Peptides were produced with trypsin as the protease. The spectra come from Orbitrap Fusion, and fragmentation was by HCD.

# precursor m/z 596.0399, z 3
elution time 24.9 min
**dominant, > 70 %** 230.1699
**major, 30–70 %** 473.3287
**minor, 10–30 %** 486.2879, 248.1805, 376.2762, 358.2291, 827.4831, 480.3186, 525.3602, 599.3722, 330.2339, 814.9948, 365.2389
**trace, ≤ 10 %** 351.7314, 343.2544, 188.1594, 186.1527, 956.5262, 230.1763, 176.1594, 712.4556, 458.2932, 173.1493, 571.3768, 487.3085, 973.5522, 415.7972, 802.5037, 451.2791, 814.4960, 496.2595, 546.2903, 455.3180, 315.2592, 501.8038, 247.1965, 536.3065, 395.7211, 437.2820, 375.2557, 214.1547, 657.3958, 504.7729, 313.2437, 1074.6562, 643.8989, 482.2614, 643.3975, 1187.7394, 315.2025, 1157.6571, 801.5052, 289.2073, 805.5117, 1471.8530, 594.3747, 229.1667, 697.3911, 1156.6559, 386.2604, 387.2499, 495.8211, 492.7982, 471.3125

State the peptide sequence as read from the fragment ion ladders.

The precursor, m/z 596.0399 with charge state 3+, has neutral mass 1785.098 Da.

Here is the y series, read from the C-terminus and starting from water plus a proton (19.018):
y1 376.2762: +357.2584 = K(+229.16)
y2 473.3287: +97.0525 = P
y? 1074.6562: +601.3275 = residues not identified by this step
y? 1187.7394: +113.0832 = L/I
Remaining mass between the last y ion and MH+: 598.37 = residues not identified by this step

b ions: N-terminus first, starting mass one proton (1.007):
b1 358.2291: +357.2218 = Q with the terminal +229.16
b2 486.2879: +128.0588 = Q
b3 599.3722: +113.0843 = L/I
b4 712.4556: +113.0834 = L/I
b5 827.4831: +115.0275 = D
b6 956.5262: +129.0431 = E
Going from the last b ion to the whole peptide (MH+ minus water): 811.57 = residues not identified by this step

The complement of y 473.3287 lies 357.26 from b 956.5262: K(+229.16)

The matching sequence is [+229.1629]-QQILDEK[+229.1629]PK[+229.1629], which has a calculated mass of 1785.097 Da. Telling L from I takes more than these masses.

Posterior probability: 99%
Matched peaks:
* 230.17 = intact tag
* 330.23 = a1
* 358.23 = b1
* 376.28 = y1
* 415.80 = y3++
* 455.32 = y2-H2O
* 458.29 = a2
* 471.31 = y4-H2O++
* 473.33 = y2
* 480.32 = y4++
* 486.29 = b2
* 571.38 = a3
* 594.37 = y6++
* 599.37 = b3
* 657.40 = b7++
* 712.46 = b4
* 827.48 = b5
* 956.53 = b6
* 1074.66 = y5
* 1187.74 = y6